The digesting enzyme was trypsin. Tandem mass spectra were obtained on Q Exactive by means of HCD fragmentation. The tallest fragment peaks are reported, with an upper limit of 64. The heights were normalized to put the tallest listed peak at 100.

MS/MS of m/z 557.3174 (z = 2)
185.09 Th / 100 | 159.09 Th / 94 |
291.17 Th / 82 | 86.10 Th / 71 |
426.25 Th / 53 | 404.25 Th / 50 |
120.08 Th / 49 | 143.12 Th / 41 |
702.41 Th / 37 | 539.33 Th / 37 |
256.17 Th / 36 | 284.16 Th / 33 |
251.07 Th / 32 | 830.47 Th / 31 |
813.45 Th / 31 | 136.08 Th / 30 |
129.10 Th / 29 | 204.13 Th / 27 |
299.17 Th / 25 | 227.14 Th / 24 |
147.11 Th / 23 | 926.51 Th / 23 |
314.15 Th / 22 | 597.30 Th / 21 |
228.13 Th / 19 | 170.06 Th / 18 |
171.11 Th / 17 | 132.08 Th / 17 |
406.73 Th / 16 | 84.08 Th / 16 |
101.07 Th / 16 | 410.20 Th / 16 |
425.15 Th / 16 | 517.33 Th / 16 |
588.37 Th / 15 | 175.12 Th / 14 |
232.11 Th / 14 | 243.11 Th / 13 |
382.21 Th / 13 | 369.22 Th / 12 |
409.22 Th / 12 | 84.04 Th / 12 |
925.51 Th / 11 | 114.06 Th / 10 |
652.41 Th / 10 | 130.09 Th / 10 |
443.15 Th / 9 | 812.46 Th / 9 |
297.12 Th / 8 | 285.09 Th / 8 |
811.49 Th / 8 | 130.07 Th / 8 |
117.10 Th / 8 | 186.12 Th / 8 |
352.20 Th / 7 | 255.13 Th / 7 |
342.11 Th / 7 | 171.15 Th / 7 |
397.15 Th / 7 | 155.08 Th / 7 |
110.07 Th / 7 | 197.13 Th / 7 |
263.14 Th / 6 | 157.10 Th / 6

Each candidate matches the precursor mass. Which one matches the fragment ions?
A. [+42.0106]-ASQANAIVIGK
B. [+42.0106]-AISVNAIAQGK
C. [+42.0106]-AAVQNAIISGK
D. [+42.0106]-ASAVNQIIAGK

(C)

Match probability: 0.99
Peaks accounted for:
* 147.11 = y1
* 204.13 = y2
* 291.17 = y3
* 404.25 = y4
* 517.33 = y5
* 588.37 = y6
* 702.41 = y7
* 830.47 = y8
* 114.06 = b1
* 185.09 = b2
* 284.16 = b3
* 597.30 = b6
* 129.10 = y1-H2O
* 130.09 = y1-NH3
* 186.12 = y2-H2O
* 812.46 = y8-H2O
* 813.45 = y8-NH3
* 406.73 = y8-H2O²⁺
* 157.10 = a2
* 256.17 = a3
* 143.12 = int. AV-CO
* 171.11 = int. AV
* 228.13 = int. VQ
* 243.11 = int. QN
* 299.17 = int. AVQ
* 314.15 = int. QNA
* 84.04 = Imm-Q-NH3
* 84.08 = Imm-K-NH3
* 86.10 = Imm-L/I
* 101.07 = Imm-Q